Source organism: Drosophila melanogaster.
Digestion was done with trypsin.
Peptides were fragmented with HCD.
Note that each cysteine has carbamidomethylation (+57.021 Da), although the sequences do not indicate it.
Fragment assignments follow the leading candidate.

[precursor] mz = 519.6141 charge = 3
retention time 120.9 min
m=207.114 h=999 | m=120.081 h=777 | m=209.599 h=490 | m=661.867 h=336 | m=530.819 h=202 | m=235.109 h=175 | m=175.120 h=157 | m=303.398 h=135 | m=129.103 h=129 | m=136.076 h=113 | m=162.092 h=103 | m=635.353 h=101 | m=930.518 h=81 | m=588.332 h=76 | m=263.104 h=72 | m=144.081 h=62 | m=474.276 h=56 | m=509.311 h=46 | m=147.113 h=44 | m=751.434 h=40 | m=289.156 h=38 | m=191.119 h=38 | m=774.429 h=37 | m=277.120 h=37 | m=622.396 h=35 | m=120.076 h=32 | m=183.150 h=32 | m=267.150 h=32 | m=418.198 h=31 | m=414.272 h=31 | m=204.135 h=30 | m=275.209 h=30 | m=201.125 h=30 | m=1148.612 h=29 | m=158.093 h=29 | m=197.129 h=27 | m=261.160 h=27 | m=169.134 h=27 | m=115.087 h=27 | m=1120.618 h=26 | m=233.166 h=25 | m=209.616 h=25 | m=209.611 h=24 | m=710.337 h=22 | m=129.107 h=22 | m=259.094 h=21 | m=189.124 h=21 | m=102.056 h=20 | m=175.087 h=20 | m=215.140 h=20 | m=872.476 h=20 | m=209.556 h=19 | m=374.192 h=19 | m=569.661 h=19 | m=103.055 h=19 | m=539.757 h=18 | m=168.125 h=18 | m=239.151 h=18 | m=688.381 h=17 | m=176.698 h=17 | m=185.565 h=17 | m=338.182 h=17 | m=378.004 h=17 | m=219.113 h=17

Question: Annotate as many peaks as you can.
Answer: 175.12 -> y1; 338.18 -> y2; 635.35 -> y5; 474.28 -> y8++; 530.82 -> y9++; 588.33 -> y10++; 661.87 -> y11++; 235.11 -> b2; 158.09 -> y1-NH3; 774.43 -> y6-NH3; 930.52 -> y8-NH3; 207.11 -> a2; 201.13 -> internal SL; 263.10 -> internal FD; 120.08 -> imm(F); 136.08 -> imm(Y)

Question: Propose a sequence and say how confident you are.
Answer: SFFDLGVRPSLYR (secure)

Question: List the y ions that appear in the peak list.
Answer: y1, y2, y5, y8, y9, y10 and y11.

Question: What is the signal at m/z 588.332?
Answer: The peak at m/z 588.332 comes from y10++, that is, the last 10 residues (DLGVRPSLYR), charge 2+.

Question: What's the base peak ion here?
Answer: At m/z 207.114 the ion is a2, which denotes the first 2 residues (SF), charge 1+, minus CO.

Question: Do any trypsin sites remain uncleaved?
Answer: None.